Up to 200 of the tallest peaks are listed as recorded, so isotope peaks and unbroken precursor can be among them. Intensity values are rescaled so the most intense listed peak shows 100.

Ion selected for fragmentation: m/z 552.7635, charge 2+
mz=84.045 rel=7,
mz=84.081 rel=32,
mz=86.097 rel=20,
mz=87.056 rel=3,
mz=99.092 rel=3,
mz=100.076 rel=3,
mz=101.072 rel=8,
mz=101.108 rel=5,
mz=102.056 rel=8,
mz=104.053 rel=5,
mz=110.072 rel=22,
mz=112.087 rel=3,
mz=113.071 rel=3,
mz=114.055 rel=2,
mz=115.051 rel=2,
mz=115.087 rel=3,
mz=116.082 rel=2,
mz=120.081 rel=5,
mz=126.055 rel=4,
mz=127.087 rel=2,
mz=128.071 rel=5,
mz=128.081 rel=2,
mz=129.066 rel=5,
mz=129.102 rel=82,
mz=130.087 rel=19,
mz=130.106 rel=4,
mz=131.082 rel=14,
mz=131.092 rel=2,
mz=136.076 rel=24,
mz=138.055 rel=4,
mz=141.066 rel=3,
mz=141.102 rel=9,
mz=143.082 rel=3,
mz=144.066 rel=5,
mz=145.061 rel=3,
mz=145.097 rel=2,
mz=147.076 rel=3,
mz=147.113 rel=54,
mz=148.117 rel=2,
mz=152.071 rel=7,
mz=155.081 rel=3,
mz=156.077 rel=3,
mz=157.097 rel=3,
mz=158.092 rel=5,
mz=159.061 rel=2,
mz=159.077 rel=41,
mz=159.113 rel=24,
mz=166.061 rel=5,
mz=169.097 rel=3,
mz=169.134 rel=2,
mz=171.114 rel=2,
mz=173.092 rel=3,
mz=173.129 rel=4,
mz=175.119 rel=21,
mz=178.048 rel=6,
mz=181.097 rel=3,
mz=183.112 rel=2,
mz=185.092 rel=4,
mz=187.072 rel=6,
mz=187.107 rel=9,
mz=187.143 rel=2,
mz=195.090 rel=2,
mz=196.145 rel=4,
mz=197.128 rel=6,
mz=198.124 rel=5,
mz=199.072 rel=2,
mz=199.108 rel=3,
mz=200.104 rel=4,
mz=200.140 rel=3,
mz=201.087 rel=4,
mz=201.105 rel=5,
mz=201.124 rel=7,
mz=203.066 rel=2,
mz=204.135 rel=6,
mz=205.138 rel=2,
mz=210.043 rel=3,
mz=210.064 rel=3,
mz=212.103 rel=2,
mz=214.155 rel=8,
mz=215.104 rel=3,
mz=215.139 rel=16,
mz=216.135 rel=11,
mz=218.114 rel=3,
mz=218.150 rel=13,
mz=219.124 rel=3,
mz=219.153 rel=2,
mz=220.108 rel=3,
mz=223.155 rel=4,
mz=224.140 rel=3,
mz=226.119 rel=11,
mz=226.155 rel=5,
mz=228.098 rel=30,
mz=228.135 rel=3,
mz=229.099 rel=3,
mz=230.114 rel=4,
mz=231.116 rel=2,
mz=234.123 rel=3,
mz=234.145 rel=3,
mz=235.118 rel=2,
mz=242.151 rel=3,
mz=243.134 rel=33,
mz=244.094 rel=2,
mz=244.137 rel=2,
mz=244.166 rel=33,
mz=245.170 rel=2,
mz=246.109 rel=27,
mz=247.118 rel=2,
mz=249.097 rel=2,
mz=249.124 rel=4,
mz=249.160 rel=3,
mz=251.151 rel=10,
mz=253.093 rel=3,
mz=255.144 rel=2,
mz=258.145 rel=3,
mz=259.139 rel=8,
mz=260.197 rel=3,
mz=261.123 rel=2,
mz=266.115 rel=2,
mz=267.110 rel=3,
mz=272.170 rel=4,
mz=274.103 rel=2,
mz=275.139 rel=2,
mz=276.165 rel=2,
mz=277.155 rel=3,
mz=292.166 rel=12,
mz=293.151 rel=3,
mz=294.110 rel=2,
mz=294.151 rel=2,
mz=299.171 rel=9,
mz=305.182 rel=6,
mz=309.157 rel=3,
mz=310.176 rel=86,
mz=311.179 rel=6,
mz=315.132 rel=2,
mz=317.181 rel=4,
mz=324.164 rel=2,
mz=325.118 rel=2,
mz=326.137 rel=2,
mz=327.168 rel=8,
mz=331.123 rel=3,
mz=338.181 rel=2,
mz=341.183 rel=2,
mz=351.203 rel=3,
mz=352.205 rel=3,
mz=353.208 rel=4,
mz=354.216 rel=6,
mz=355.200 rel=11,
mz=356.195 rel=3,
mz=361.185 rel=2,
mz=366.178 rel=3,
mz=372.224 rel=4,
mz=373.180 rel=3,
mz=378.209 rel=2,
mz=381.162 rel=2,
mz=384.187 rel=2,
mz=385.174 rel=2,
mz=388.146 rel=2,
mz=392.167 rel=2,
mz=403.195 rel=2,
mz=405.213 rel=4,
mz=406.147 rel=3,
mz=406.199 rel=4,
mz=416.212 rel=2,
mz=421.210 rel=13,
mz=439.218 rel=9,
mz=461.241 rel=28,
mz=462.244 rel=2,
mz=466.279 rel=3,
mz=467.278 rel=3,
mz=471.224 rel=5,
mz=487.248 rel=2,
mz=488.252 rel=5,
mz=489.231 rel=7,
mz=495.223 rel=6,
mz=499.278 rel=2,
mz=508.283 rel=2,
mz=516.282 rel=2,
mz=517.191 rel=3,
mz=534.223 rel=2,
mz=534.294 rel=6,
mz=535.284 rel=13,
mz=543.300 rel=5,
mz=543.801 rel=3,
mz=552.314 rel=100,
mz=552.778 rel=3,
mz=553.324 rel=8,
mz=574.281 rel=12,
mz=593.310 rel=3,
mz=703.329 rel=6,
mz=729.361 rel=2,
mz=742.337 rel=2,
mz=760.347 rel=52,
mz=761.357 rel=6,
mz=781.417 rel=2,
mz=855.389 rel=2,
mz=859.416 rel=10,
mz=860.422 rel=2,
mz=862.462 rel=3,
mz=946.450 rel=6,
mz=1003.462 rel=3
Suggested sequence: TGSVGESDQPK
Confidence in the match: 0.99
Modifications: none
Calculated monoisotopic mass: 1103.5095 Da
Bonds covered: 10 of 10
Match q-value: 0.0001
Source protein: Ammonium transporter (amt-4, Q17663)
Species: Caenorhabditis elegans
Observed mass: 1103.512 Da
Order not shown by the fragments: none
Interpreted peaks: 129.102 y1-H2O; 147.113 y1; 760.347 y7; 159.077 b2; 244.166 y2; 84.081 imm. K-NH3; 228.098 b3-H2O; 246.109 b3; 130.087 y1-NH3; 131.082 a2; 421.210 y8-H2O++; 574.281 y5; 355.200 y3-NH3; 859.416 y8; 101.072 imm. Q; 102.056 imm. E; 327.168 b4-H2O; 84.045 imm. E-H2O; 703.329 y6; 354.216 y3-H2O; 946.450 y9; 761.357 y7 iso1; 226.155 y2-H2O; 101.108 imm. K; 372.224 y3; 130.106 y1-H2O iso1; 218.114 a3; 229.099 b3-H2O iso1; 331.123 int SDQ; 1003.462 y10; 141.066 b2-H2O; 245.170 y2 iso1; 274.103 int GES; 742.337 y7-H2O; 148.117 y1 iso1; 487.248 y4; 384.187 b5-H2O; 860.422 y8 iso1

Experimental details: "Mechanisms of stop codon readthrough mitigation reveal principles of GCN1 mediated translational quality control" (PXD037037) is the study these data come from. Organisms in this study: Caenorhabditis elegans and Homo sapiens. The peptides result from digestion with trypsin. Spectra from Q Exactive HF, fragmentation method HCD.